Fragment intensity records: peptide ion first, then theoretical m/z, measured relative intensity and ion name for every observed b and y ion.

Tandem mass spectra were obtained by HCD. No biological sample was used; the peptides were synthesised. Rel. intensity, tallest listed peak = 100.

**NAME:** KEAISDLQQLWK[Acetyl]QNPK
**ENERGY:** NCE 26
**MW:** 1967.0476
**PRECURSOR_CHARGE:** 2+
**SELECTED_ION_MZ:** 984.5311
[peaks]
(244.166, 65%) (y2)
(358.208, 55%) (y3)
(442.266, 66%) (b4)
(486.267, 21%) (y4)
(644.325, 26%) (b6)
(656.373, 73%) (y5)
(757.409, 48%) (b7)
(842.452, 89%) (y6)
(885.468, 52%) (b8)
(920.484, 100%) (y15^2)
(955.536, 49%) (y7)
(1013.526, 21%) (b9)
(1083.595, 48%) (y8)
(1126.610, 62%) (b10)
(1211.653, 63%) (y9)
(1312.690, 25%) (b11)
(1324.737, 50%) (y10)
(1439.764, 19%) (y11)
(1526.796, 90%) (y12)
(1610.854, 22%) (b13)
$$$$

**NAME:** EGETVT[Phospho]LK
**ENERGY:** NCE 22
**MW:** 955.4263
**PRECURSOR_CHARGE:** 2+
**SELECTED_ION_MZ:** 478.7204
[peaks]
(147.113, 20%) (y1)
(187.071, 5%) (b2)
(260.197, 12%) (y2)
(316.114, 4%) (b3)
(321.167, 8%) (y5^2)
(385.688, 3%) (y6^2)
(441.211, 100%) (y3)
(540.279, 40%) (y4)
(641.327, 54%) (y5)
(770.370, 6%) (y6)
(827.391, 9%) (y7)
$$$$

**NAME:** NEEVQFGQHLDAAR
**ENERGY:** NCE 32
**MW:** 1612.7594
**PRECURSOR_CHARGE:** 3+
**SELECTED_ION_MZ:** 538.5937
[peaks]
(175.119, 13%) (y1)
(244.093, 52%) (b2)
(246.156, 4%) (y2)
(317.193, 35%) (y3)
(341.685, 28%) (y6^2)
(373.135, 32%) (b3)
(405.714, 3%) (y7^2)
(432.220, 34%) (y4)
(434.225, 42%) (y8^2)
(472.204, 4%) (b4)
(507.759, 100%) (y9^2)
(545.304, 38%) (y5)
(571.789, 32%) (y10^2)
(621.323, 62%) (y11^2)
(682.363, 44%) (y6)
(685.844, 37%) (y12^2)
(747.331, 1%) (b6)
(750.365, 6%) (y13^2)
(810.422, 8%) (y7)
(867.443, 44%) (y8)
(1014.512, 38%) (y9)
(1142.570, 8%) (y10)
$$$$

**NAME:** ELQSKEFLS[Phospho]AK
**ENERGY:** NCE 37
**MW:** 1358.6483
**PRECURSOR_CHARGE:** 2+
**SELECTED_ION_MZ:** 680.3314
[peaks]
(147.113, 100%) (y1)
(218.150, 44%) (y2)
(243.134, 42%) (b2)
(371.193, 36%) (b3)
(385.148, 10%) (y3)
(458.225, 6%) (b4)
(586.320, 5%) (b5)
(645.301, 6%) (y5)
(715.362, 29%) (b6)
(862.430, 14%) (b7)
(989.470, 5%) (y8)
$$$$

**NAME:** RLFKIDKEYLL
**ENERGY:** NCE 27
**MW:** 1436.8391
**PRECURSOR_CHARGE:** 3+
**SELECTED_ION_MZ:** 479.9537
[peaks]
(132.102, 36%) (y1)
(245.186, 6%) (y2)
(270.192, 2%) (b2)
(329.724, 7%) (b5^2)
(387.237, 3%) (b6^2)
(417.261, 9%) (b3)
(451.285, 6%) (b7^2)
(515.806, 9%) (b8^2)
(545.356, 18%) (b4)
(597.338, 44%) (b9^2)
(653.880, 100%) (b10^2)
(658.440, 2%) (b5)
(665.387, 2%) (y5)
(773.467, 3%) (b6)
(780.414, 9%) (y6)
(893.498, 4%) (y7)
(901.562, 2%) (b7)
(1030.604, 2%) (b8)
$$$$

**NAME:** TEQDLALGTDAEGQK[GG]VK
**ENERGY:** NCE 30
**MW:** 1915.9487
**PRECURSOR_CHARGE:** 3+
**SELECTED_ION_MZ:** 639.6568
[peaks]
(147.113, 18%) (y1)
(231.098, 57%) (b2)
(246.181, 11%) (y2)
(308.692, 2%) (y4^2)
(337.203, 3%) (y5^2)
(359.156, 10%) (b3)
(401.725, 2%) (y6^2)
(437.243, 7%) (y7^2)
(474.183, 21%) (b4)
(488.319, 26%) (y3)
(494.757, 6%) (y8^2)
(573.791, 15%) (y10^2)
(587.267, 15%) (b5)
(616.378, 12%) (y4)
(630.333, 20%) (y11^2)
(658.304, 36%) (b6)
(665.852, 13%) (y12^2)
(673.399, 100%) (y5)
(722.394, 5%) (y13^2)
(771.388, 11%) (b7)
(779.907, 6%) (y14^2)
(802.442, 57%) (y6)
(828.410, 6%) (b8)
(843.936, 8%) (y15^2)
(873.479, 45%) (y7)
(988.506, 36%) (y8)
(1044.484, 2%) (b10)
(1089.553, 17%) (y9)
(1146.575, 56%) (y10)
(1259.659, 15%) (y11)
(1330.696, 6%) (y12)
(1443.780, 1%) (y13)
$$$$

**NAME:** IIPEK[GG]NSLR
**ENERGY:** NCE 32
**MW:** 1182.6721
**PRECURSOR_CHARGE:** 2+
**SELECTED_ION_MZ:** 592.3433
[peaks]
(175.119, 2%) (y1)
(227.175, 5%) (b2)
(479.259, 100%) (y7^2)
(489.278, 3%) (y4)
(535.801, 2%) (y8^2)
(731.416, 10%) (y5)
(860.458, 8%) (y6)
(957.511, 58%) (y7)
$$$$

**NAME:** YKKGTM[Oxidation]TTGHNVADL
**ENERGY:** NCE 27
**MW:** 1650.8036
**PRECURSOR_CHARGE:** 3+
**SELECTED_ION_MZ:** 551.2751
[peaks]
(132.102, 79%) (y1)
(247.129, 95%) (y2)
(292.166, 14%) (b2)
(318.166, 10%) (y3)
(363.186, 3%) (b6^2)
(413.710, 2%) (b7^2)
(420.261, 2%) (b3)
(464.234, 3%) (b8^2)
(561.274, 16%) (b10^2)
(618.296, 34%) (b11^2)
(667.830, 47%) (b12^2)
(668.336, 31%) (y6)
(680.830, 7%) (y13^2)
(703.348, 67%) (b13^2)
(725.365, 3%) (b6)
(744.877, 3%) (y14^2)
(760.862, 100%) (b14^2)
(826.413, 2%) (b7)
(927.460, 2%) (b8)
$$$$

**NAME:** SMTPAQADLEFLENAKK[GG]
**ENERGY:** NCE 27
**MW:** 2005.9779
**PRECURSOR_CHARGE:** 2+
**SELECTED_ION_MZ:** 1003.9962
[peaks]
(219.080, 21%) (b2)
(261.156, 20%) (y1)
(320.127, 17%) (b3)
(389.251, 23%) (y2)
(460.288, 10%) (y3)
(488.217, 6%) (b5)
(574.331, 17%) (y4)
(687.313, 10%) (b7)
(703.373, 21%) (y5)
(760.391, 6%) (y12^2)
(816.457, 20%) (y6)
(844.436, 100%) (y14^2)
(894.960, 38%) (y15^2)
(960.480, 6%) (y16^2)
(963.526, 33%) (y7)
(1092.568, 18%) (y8)
(1205.652, 19%) (y9)
(1320.679, 25%) (y10)
(1391.717, 28%) (y11)
(1519.775, 15%) (y12)
(1687.865, 15%) (y14)
$$$$

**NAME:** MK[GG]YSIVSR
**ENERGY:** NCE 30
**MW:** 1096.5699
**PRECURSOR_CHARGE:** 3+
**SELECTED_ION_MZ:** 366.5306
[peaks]
(175.119, 25%) (y1)
(181.113, 3%) (y3^2)
(262.151, 49%) (y2)
(361.219, 100%) (y3)
(374.186, 7%) (b2)
(474.303, 20%) (y4)
(537.249, 6%) (b3)
(561.336, 20%) (y5)
(624.281, 8%) (b4)
(724.399, 11%) (y6)
(737.365, 3%) (b5)
$$$$